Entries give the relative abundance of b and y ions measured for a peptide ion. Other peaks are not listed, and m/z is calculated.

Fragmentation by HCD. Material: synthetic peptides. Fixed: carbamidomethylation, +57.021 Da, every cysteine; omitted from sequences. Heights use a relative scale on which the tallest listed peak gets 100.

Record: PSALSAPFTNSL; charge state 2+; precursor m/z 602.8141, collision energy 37
132.102=64% = y1
185.092=40% = b2
219.134=62% = y2
256.129=100% = b3
369.213=52% = b4
434.225=9% = y4
456.245=18% = b5
527.282=84% = b6
624.335=11% = b7
678.346=22% = y6

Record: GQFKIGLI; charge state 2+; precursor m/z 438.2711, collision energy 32
132.102=91% = y1
186.087=100% = b2
245.186=19% = y2
302.207=7% = y3
333.156=9% = b3
415.292=16% = y4
461.251=3% = b4
543.386=39% = y5
574.335=7% = b5
631.356=30% = b6
690.455=74% = y6
744.440=11% = b7

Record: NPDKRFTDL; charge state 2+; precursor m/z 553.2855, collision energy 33
132.102=12% = y1
212.103=6% = b2
247.129=14% = y2
327.130=5% = b3
348.177=3% = y3
390.224=14% = y6²⁺
430.225=2% = b7²⁺
447.738=10% = y7²⁺
487.738=18% = b8²⁺
496.264=100% = y8²⁺
611.326=2% = b5
651.346=12% = y5
779.441=38% = y6
859.442=3% = b7
894.468=25% = y7
974.469=4% = b8
991.521=12% = y8

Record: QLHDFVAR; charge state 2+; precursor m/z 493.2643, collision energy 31
175.119=23% = y1
242.150=4% = b2
246.156=13% = y2
345.224=13% = y3
372.693=100% = y6²⁺
379.209=5% = b3
429.235=7% = y7²⁺
492.293=63% = y4
607.320=99% = y5
744.379=92% = y6
857.463=4% = y7

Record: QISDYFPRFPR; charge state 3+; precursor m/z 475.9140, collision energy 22
242.150=3% = b2
336.701=5% = y5²⁺
410.235=13% = y6²⁺
491.767=33% = y7²⁺
549.280=19% = y8²⁺
592.796=100% = y9²⁺
649.338=4% = y10²⁺

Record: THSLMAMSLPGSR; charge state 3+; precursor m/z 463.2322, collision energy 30
175.119=9% = y1
208.616=25% = y4²⁺
239.114=7% = b2
319.172=12% = y3
326.146=5% = b3
416.225=100% = y4
439.230=7% = b4
529.309=6% = y5
570.270=11% = b5
616.341=18% = y6
641.308=23% = b6
747.382=2% = y7
772.348=5% = b7
859.380=5% = b8

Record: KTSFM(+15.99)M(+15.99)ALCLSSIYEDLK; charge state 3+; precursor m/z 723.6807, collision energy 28
147.113=19% = y1
260.197=22% = y2
306.147=7% = b5²⁺
375.224=8% = y3
379.664=24% = b6²⁺
415.183=24% = b7²⁺
464.250=5% = b4
471.725=9% = b8²⁺
504.266=11% = y4
551.740=16% = b9²⁺
608.282=13% = b10²⁺
611.286=6% = b5
614.300=5% = y10²⁺
667.330=73% = y5
758.321=12% = b6
780.414=28% = y6
829.358=44% = b7
867.446=54% = y7
942.442=48% = b8
954.478=100% = y8
1067.562=50% = y9
1102.473=33% = b9
1215.557=11% = b10
1227.593=42% = y10

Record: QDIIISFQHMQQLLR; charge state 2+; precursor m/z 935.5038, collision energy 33
175.119=20% = y1
244.093=48% = b2
288.203=7% = y2
357.177=91% = b3
401.287=8% = y3
463.255=3% = y7²⁺
470.261=35% = b4
527.285=2% = y8²⁺
529.346=9% = y4
583.345=5% = b5
600.819=5% = y9²⁺
644.335=19% = y10²⁺
657.404=15% = y5
670.377=1% = b6
700.877=18% = y11²⁺
757.419=13% = y12²⁺
788.445=25% = y6
813.961=12% = y13²⁺
871.475=4% = y14²⁺
925.504=42% = y7
1053.562=31% = y8
1082.563=2% = b9
1200.631=31% = y9
1213.603=3% = b10
1287.663=100% = y10
1341.662=1% = b11
1400.747=59% = y11
1469.721=1% = b12
1513.831=23% = y12
1626.915=3% = y13

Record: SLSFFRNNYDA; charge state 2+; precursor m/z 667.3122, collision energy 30
201.123=98% = b2
205.082=33% = y2
288.155=26% = b3
368.145=5% = y3
435.224=2% = b4
483.743=4% = b8²⁺
565.275=16% = b9²⁺
738.393=8% = b6
852.436=5% = b7
899.401=36% = y7
966.479=30% = b8
1046.469=31% = y8
1129.542=26% = b9
1133.501=100% = y9